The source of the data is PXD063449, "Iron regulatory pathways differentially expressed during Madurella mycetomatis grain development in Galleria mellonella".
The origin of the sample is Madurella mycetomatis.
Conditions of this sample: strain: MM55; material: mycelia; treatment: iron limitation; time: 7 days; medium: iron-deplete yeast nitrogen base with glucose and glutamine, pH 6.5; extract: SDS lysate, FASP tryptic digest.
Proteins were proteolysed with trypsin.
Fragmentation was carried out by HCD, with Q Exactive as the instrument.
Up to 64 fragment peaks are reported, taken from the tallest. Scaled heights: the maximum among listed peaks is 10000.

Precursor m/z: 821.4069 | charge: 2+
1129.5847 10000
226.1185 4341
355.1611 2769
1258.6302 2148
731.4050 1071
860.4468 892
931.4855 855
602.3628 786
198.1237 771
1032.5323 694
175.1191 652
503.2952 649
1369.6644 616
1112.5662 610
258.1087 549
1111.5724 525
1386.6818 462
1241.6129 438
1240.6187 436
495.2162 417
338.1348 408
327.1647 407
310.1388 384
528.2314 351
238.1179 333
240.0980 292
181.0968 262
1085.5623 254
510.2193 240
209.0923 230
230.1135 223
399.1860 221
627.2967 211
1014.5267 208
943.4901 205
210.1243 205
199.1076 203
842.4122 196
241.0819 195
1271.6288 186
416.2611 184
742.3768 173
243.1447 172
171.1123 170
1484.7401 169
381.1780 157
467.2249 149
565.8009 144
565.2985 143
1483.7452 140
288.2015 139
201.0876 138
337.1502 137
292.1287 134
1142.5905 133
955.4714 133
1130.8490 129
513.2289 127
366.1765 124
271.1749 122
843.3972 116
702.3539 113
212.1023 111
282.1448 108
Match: GTPQEPTAEEVSQLR
How sure: very high
Modifications: none | Formula: C68H112N20O27 | Monoisotopic mass: 1640.8006 Da | Intensity explained: 90% | Backbone bonds with an ion: 13 of 14 | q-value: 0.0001 | Neutral mass: 1640.799 Da | Stretches of unproven order: G1-T2
Fragment annotation:
1129.5847 10000 y10
226.1185 4341 internal PQ
355.1611 2769 internal PQE
1258.6302 2148 y11
731.4050 1071 y6
860.4468 892 y7
931.4855 855 y8
602.3628 786 y5
198.1237 771 internal PQ-28
1032.5323 694 y9
175.1191 652 y1
503.2952 649 y4
1369.6644 616 y12-17
1112.5662 610 y10-17
258.1087 549 internal QE
1111.5724 525 y10-18
1386.6818 462 y12
1241.6129 438 y11-17
1240.6187 436 y11-18
495.2162 417 b5-18
338.1348 408 unassigned
327.1647 407 internal TPQ
310.1388 384 unassigned
528.2314 351 internal PTAEE
238.1179 333 b3-18
240.0980 292 internal QE-18
181.0968 262 internal TP-18
1085.5623 254 unassigned
510.2193 240 unassigned
209.0923 230 unassigned
230.1135 223 internal QE-28
399.1860 221 internal EPTA
627.2967 211 internal PTAEEV
1014.5267 208 y9-18
943.4901 205 unassigned
210.1243 205 unassigned
199.1076 203 internal TP
842.4122 196 unassigned
241.0819 195 unassigned
1271.6288 186 unassigned
416.2611 184 y3
742.3768 173 y13^2+
243.1447 172 unassigned
171.1123 170 internal TP-28
1484.7401 169 y13 13C
381.1780 157 unassigned
467.2249 149 unassigned
565.8009 144 y10^2+ 13C
565.2985 143 y10^2+
1483.7452 140 y13
288.2015 139 y2
201.0876 138 internal AE
337.1502 137 internal PQE-18
292.1287 134 unassigned
1142.5905 133 unassigned
955.4714 133 unassigned
1130.8490 129 unassigned
513.2289 127 b5
366.1765 124 b4-18
271.1749 122 y2-17
843.3972 116 unassigned
702.3539 113 unassigned
212.1023 111 unassigned
282.1448 108 unassigned